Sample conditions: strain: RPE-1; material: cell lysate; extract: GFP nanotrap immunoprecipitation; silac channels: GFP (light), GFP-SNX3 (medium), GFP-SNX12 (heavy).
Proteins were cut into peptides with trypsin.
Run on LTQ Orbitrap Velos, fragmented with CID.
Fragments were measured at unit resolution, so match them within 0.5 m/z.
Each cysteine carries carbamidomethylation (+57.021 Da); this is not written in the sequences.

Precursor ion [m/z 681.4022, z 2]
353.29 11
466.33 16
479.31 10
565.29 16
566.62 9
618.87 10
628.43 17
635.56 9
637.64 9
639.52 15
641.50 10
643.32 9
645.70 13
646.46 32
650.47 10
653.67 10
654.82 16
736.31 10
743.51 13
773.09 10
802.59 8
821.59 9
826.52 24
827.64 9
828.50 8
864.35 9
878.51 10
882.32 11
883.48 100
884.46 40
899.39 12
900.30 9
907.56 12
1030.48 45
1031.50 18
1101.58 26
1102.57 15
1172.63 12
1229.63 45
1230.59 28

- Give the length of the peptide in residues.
  Residue count: 13.

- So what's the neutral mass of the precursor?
  Mass (neutral) 1360.790 Da, computed as (m/z − 1.00728) × 2.

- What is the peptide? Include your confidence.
  K[Label:2H(4)]GAAFGFNVIATR[Label:13C(6)]
Conf.: secure, 99%

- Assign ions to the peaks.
  y_3 353.29
y_4 466.33
b_5 479.31
y_5 565.29
y_7 826.52
y_7 M+1 827.64
b_9-H2O 878.51
y_8 883.48
y_8 M+1 884.46
y_9 1030.48
y_9 M+1 1031.50
y_10 1101.58
y_10 M+1 1102.57
y_11 1172.63
y_12 1229.63
y_12 M+1 1230.59

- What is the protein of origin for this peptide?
  Proteasome adapter and scaffold protein ECM29 (ECPAS, Q5VYK3), residues 1099 to 1111.

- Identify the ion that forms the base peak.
  It is y_8 at m/z 883.48: the last 8 residues (GFNVIATR), charge 1+.

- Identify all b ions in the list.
  b5.

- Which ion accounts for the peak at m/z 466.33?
  The peak at m/z 466.33 belongs to y_4, i.e. the last 4 residues (IATR), charge 1+.